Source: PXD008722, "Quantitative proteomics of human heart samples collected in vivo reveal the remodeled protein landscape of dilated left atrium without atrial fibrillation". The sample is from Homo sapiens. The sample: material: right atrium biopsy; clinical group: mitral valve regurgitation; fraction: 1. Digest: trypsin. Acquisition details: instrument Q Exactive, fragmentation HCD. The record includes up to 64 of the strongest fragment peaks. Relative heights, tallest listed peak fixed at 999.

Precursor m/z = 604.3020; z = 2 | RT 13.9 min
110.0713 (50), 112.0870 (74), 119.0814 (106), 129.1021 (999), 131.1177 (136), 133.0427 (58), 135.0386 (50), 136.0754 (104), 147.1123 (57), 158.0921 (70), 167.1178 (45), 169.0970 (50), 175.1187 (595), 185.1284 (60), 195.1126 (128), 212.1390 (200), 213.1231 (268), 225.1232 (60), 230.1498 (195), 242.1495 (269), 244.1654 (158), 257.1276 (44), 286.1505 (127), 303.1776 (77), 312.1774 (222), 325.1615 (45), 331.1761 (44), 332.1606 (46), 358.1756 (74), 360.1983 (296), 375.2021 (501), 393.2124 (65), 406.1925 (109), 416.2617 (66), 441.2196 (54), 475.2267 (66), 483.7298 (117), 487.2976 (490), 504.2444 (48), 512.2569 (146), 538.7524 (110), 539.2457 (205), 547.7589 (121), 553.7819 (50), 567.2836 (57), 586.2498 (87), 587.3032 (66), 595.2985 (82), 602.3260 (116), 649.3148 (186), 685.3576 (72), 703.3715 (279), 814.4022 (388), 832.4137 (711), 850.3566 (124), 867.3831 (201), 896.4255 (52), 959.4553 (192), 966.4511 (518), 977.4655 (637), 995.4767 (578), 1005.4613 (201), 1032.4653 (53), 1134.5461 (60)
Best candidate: IQVW(diox)HAEHR, probability 0.90
Molecular formula: C53H78N18O15
Precursor error: +0.0 ppm
Intensity explained: 29%
Bond coverage: 8 of 8
Protein match: Ezrin (EZR, P15311)
Species: Homo sapiens
Matched peaks: y1+ at 175.12 | y7+ at 966.45 | b2+ at 242.15 | y2+ at 312.18 | y8-NH3++ at 539.25 | y6+ at 867.38 | y5+ at 649.31 | y4+ at 512.26 | y6-NH3+ at 850.36 | y8++ at 547.76 | y7++ at 483.73 | y8-H2O++ at 538.75 | parent-H2O++ at 595.30 | imm R-NH3 at 112.09 | y1-NH3+ at 158.09 | b2-NH3+ at 225.12 | y3+ at 441.22 | b7+ at 896.43 | imm H at 110.07 | y5++ at 325.16